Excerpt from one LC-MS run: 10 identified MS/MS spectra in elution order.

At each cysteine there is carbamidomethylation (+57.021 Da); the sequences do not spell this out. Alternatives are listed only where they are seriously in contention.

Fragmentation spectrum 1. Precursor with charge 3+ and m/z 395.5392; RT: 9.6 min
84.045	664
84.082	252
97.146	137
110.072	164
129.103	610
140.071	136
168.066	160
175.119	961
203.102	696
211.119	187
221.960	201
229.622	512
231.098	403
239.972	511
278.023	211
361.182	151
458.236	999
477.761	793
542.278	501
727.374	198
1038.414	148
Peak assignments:
84.05 → imm. E-H2O
175.12 → y1
203.10 → a2
229.62 → b4 2+
231.10 → b2
361.18 → y3
458.24 → b4
477.76 → y9 2+
542.28 → y10 2+
727.37 → b7
Sequences that fit: {"TEARPATPADR": "99%"}
PTMs: none; Molecular formula: C48H81N17O18; Explained intensity: 68%; Protein's organism: Paracoccus denitrificans; Order not shown by the fragments: A3-R4, P5-T7, A9-D10

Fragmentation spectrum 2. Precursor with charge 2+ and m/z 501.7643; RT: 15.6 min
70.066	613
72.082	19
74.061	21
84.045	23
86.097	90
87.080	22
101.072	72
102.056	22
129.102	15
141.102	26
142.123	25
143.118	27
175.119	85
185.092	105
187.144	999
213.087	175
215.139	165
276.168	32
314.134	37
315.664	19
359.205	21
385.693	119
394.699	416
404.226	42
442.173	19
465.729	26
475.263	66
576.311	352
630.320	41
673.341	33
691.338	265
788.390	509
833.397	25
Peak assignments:
70.07 → imm. P
74.06 → a1
84.05 → imm. Q-NH3
86.10 → imm. L/I
101.07 → imm. Q
175.12 → y1
185.09 → internal PD-CO
187.14 → a2
213.09 → internal PD
215.14 → b2
276.17 → y2
314.13 → internal PDT
385.69 → y7-H2O 2+
394.70 → y7 2+
404.23 → y3
475.26 → y4
576.31 → y5
691.34 → y6
788.39 → y7
Sequences that fit: {"TIPDTAQTR": "99%"}
PTMs: none; Molecular formula: C41H71N13O16; Explained intensity: 92%; Protein's organism: Paracoccus denitrificans; Order not shown by the fragments: T1-I2

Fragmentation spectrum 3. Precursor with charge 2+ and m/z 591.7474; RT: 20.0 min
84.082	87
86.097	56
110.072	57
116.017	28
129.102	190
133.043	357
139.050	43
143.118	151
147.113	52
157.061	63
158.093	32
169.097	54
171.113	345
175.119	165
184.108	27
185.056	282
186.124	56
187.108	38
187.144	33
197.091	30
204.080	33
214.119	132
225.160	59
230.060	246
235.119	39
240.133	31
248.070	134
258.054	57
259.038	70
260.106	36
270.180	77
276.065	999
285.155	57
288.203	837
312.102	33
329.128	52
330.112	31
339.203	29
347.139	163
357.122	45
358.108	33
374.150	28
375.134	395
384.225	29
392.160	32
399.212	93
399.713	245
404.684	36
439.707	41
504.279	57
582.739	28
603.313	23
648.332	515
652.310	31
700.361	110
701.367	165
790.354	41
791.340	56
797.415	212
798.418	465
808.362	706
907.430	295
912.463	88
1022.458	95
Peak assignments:
86.10 → imm. L/I
133.04 → a1
158.09 → y1-NH3
175.12 → y1
248.07 → a2
258.05 → b2-H2O
260.11 → internal VC
276.07 → b2
288.20 → y2
347.14 → a3
357.12 → b3-H2O
375.13 → b3
404.68 → y7 2+
504.28 → y4
582.74 → precursor-H2O 2+
648.33 → y6
790.35 → y7-H2O
791.34 → y7-NH3
808.36 → y7
907.43 → y8
1022.46 → y9
Sequences that fit: {"CDVCGSTDLR": "99%"}
PTMs: only the fixed ones; Molecular formula: C44H75N15O19S2; Explained intensity: 56%; Protein's organism: Paracoccus denitrificans; Order not shown by the fragments: G5-S6, T7-D8
Likely interfering peptide: VAVNPPGQAAEK, 2+, precursor 590.82. Ions: y1 147.11, b2 171.11, b3 270.18, b4 384.23, y6 603.31, y7 700.36, y8 797.42

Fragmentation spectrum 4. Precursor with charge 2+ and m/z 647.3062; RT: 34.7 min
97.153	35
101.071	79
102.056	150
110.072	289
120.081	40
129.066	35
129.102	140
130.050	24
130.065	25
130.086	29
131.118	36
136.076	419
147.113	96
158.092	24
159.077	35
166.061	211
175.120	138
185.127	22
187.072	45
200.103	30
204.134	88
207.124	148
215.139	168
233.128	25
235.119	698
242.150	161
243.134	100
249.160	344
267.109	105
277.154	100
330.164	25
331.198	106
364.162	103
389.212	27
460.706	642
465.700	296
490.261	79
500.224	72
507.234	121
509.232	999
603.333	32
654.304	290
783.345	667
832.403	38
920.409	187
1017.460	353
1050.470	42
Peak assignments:
102.06 → imm. E
110.07 → imm. H
120.08 → imm. F
136.08 → imm. Y
158.09 → y1-NH3
175.12 → y1
207.12 → internal PH-CO
235.12 → internal PH
249.16 → a2
267.11 → internal HE
277.15 → b2
364.16 → internal PHE
460.71 → y8 2+
500.22 → y9-H2O 2+
507.23 → y5
509.23 → y9 2+
654.30 → y6
783.35 → y7
920.41 → y8
1017.46 → y9
Sequences that fit: {"LYPHEFSGGMR": "99%"}
PTMs: none; Molecular formula: C58H84N16O16S; Explained intensity: 74%; Protein's organism: Paracoccus denitrificans; Order not shown by the fragments: L1-Y2, S7-M10

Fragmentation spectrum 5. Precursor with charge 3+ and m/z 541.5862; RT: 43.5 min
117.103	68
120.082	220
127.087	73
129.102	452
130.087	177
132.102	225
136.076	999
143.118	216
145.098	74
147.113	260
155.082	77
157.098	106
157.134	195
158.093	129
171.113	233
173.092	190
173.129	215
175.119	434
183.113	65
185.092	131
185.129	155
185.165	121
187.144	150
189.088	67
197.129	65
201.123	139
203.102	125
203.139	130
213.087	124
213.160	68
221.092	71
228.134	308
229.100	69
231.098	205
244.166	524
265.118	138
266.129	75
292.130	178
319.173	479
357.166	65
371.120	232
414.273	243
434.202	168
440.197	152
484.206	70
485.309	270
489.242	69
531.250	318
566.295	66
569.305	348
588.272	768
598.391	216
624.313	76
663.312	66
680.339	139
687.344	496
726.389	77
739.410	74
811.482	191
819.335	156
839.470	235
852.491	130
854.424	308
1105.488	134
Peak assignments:
136.08 → imm. Y
158.09 → y1-NH3
175.12 → y1
266.13 → y5 2+
319.17 → y3
434.20 → y4
531.25 → y5
588.27 → y6
687.34 → y7
819.34 → b8-H2O
Sequences that fit: {"YSEPMGATVVGPDGSR": "90%"}
PTMs: none; Molecular formula: C68H107N19O25S; Explained intensity: 31%; Protein's organism: Paracoccus denitrificans; Order not shown by the fragments: Y1-V9, G14-S15

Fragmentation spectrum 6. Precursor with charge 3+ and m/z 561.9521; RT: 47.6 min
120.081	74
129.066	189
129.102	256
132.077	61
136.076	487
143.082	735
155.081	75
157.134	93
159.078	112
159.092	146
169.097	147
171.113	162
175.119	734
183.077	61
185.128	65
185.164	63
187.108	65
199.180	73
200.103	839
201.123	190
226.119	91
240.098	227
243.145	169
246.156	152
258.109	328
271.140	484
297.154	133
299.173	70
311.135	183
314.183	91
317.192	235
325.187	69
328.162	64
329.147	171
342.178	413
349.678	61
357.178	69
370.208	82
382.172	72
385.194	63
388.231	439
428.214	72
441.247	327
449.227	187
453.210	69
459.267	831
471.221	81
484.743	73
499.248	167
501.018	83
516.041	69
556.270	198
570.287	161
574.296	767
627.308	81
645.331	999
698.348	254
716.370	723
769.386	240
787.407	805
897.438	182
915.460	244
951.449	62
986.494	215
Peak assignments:
129.07 → internal AG
143.08 → b2
171.11 → internal AV
175.12 → y1
200.10 → b3
240.10 → internal EQ-H2O
243.15 → a4
246.16 → y2
258.11 → internal EQ
271.14 → b4
299.17 → internal GAAV
311.14 → internal EQA-H2O
314.18 → a5
317.19 → y3
328.16 → internal QAQ
329.15 → internal EQA
342.18 → b5
357.18 → internal VEQ
388.23 → y4
428.21 → internal AVEQ
441.25 → b6
449.23 → y10-H2O 2+
459.27 → y5
570.29 → b7
574.30 → y6
645.33 → y7
698.35 → b8
716.37 → y8
769.39 → b9
787.41 → y9
897.44 → b10
915.46 → y10
951.45 → b11-NH3
986.49 → y11
Sequences that fit: {"AAGAAVEQAQAAADAAAAR": "99%"}
PTMs: none; Molecular formula: C68H114N24O26; Explained intensity: 78%; Protein's organism: Paracoccus denitrificans; Order not shown by the fragments: none

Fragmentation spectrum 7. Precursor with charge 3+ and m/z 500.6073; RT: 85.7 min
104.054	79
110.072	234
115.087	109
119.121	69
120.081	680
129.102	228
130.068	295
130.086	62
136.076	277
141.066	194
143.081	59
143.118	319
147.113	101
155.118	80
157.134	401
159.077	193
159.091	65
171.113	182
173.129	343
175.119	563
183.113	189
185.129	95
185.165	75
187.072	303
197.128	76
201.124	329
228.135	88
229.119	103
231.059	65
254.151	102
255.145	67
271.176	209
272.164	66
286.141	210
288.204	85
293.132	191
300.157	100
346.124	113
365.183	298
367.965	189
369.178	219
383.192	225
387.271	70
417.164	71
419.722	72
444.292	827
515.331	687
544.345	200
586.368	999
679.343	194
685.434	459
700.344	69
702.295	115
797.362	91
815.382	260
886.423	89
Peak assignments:
115.09 → internal AA-CO
143.08 → internal AA
143.12 → internal VA-CO
157.13 → internal AL-CO
159.08 → a2
171.11 → internal VA
173.13 → internal VT-CO
175.12 → y1
183.11 → internal VT-H2O
185.13 → internal AL
187.07 → b2
201.12 → internal VT
228.14 → internal AGV
271.18 → y2-NH3
286.14 → b3
288.20 → y2
300.16 → internal DAL
346.12 → internal TED
369.18 → b4-H2O
387.27 → y3
417.16 → internal TEDA
444.29 → y4
515.33 → y5
586.37 → y6
685.43 → y7
702.30 → b7
797.36 → b8-H2O
815.38 → b8
Sequences that fit: {"ADVTEDALVAAGVIR": "99%"}
PTMs: none; Molecular formula: C64H110N18O23; Explained intensity: 63%; Protein's organism: Paracoccus denitrificans; Order not shown by the fragments: A1-D2, T4-A7

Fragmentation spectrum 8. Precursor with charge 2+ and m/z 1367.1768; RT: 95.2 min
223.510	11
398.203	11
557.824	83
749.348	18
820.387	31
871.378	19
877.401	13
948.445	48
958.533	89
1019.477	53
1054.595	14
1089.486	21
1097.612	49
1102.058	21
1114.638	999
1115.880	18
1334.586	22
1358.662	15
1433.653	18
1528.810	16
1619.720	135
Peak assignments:
398.20 → b4-H2O
749.35 → b7
820.39 → b8
877.40 → b9
948.45 → b10
1019.48 → b11
1097.61 → y9-NH3
1102.06 → y21 2+
1114.64 → y9
1334.59 → b14
1358.66 → precursor-NH3 2+
1433.65 → b15
1528.81 → y13
1619.72 → b17
Sequences that fit: {"NVTTDAFAGAAADEVADPRPYAELLR": "90%"}
PTMs: none; Molecular formula: C119H185N33O41; Explained intensity: 85%; Protein's organism: Paracoccus denitrificans; Order not shown by the fragments: N1-D5, A6-F7, A12-D13, A16-D17, P18-R26

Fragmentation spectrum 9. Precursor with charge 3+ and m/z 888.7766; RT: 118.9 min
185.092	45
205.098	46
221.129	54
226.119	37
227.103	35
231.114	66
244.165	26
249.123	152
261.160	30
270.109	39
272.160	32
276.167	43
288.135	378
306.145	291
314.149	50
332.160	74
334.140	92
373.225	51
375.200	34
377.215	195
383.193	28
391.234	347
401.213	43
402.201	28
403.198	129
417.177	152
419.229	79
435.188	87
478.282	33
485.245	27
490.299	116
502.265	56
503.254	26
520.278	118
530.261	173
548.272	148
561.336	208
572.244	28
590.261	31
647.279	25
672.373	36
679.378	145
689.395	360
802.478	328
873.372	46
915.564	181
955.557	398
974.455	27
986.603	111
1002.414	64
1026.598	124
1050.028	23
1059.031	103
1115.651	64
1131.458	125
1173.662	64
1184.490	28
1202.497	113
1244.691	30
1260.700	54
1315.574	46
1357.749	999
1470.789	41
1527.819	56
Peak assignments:
205.10 → b2
226.12 → internal PQ
227.10 → internal PE
276.17 → y2
306.15 → a3
334.14 → b3
377.22 → y3
417.18 → b4-H2O
435.19 → b4
490.30 → y4
520.28 → a5
530.26 → b5-H2O
548.27 → b5
561.34 → y5
590.26 → internal PQGGSY
672.37 → y6-NH3
689.40 → y6
802.48 → y7
915.56 → y8
974.46 → b10
986.60 → y9
1050.03 → y20-H2O 2+
1059.03 → y20 2+
1115.65 → y10
1244.69 → y11
1470.79 → y13
Sequences that fit: {"FGETIPQGGSYGPEEEALIQALTTR": "99%"}
PTMs: none; Molecular formula: C117H182N30O41; Explained intensity: 43%; Protein's organism: Paracoccus denitrificans; Order not shown by the fragments: F1-G2, P6-S10, Y11-G12, P13-E14, T24-R25
Likely interfering peptide: FTGIPSFAPELLQTVR, 2+, precursor 888.49. Ions: b2 249.12, b4 419.23, y8 955.56, y9 1026.60, y10 1173.66, y11 1260.70, y12 1357.75

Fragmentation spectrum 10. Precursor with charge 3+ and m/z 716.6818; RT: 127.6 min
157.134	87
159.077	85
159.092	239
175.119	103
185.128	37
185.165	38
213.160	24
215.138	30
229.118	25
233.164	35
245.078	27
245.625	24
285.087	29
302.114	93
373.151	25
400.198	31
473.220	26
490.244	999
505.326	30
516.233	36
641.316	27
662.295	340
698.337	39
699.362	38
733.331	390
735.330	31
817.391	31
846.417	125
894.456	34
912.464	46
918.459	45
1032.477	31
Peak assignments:
157.13 → internal AI-CO
159.08 → b2
159.09 → imm. W
175.12 → y1
185.13 → internal AI
215.14 → internal TL
229.12 → internal ID
245.08 → internal DE
245.63 → y4 2+
302.11 → internal WD
373.15 → internal WDA
473.22 → y4-NH3
490.24 → y4
516.23 → b5
662.30 → y6
698.34 → b7-H2O
733.33 → y7
817.39 → b8
846.42 → y8
912.46 → b9-H2O
1032.48 → y10
Sequences that fit: {"SAIDETVTLWDALAGDPSMR": "90%"}
PTMs: none; Molecular formula: C92H146N24O33S; Explained intensity: 89%; Protein's organism: Paracoccus denitrificans; Order not shown by the fragments: S1-A2, I3-E5, T6-T8, L9-W10, D11-A12, G15-D16, P17-M19

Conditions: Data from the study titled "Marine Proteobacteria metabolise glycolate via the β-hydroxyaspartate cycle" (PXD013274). The sample originates from Paracoccus denitrificans PD1222. Sample details: strain: PD1222; material: cells; time: mid-exponential phase; extract: SDS lysate, tryptic peptides (SP3). Enzymatic digestion was performed using trypsin. Acquired on Q Exactive.